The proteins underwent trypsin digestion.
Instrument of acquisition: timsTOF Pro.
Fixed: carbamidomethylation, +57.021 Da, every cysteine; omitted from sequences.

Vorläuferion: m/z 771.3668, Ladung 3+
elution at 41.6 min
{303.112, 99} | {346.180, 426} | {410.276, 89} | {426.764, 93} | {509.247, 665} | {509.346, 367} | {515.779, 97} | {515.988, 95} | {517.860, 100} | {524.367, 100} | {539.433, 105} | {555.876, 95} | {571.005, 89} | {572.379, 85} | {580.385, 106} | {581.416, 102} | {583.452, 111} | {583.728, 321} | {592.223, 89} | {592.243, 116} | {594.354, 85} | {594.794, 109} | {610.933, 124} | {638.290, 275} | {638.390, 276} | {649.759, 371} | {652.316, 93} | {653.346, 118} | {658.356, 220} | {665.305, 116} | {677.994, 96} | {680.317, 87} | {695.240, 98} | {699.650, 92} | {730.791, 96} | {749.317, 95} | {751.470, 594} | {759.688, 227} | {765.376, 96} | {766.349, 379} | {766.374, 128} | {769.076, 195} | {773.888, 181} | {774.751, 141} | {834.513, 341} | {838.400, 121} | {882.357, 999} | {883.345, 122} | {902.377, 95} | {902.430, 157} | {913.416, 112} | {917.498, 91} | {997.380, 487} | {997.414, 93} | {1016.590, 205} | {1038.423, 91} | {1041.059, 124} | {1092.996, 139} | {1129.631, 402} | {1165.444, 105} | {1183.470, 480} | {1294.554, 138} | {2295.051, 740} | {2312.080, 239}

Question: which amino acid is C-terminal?
The residue is arginine (R).

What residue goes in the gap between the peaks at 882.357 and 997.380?
They sit 115.023 apart, and that matches aspartate (D) (residue mass 115.027).

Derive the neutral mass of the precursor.
Neutral mass = 3 × (m/z − 1.00728) = 2311.079 Da.

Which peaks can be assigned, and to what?
346.180 = y4+, 509.247 = y5+ +Y, 638.290 = y6+ +E, 882.357 = y8+ +DE, 997.380 = y9+ +D, 1183.470 = y10+ +W, 592.243 = y10++, 730.791 = y12++ +YN, 902.377 = y15++ +ELT, 410.276 = b4+, 509.346 = b5+ +V, 638.390 = b6+ +E, 751.470 = b7+ +L, 426.764 = b8++ +T, 1129.631 = b10+ +YN, 658.356 = b11++ +W, 902.430 = b15++, 749.317 = y7-H2O+, 1165.444 = y10-H2O+, 583.728 = y10-NH3++, 834.513 = b8-H2O+, 2312.080 = parent+

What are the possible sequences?
KAPLVELTYNWDDEEYGGGR
ID confidence: 99%

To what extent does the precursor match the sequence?
Theoretical m/z = 771.3658, thus error = +1.2 ppm.

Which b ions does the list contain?
b4, b5, b6, b7, b8, b10, b11 and b15.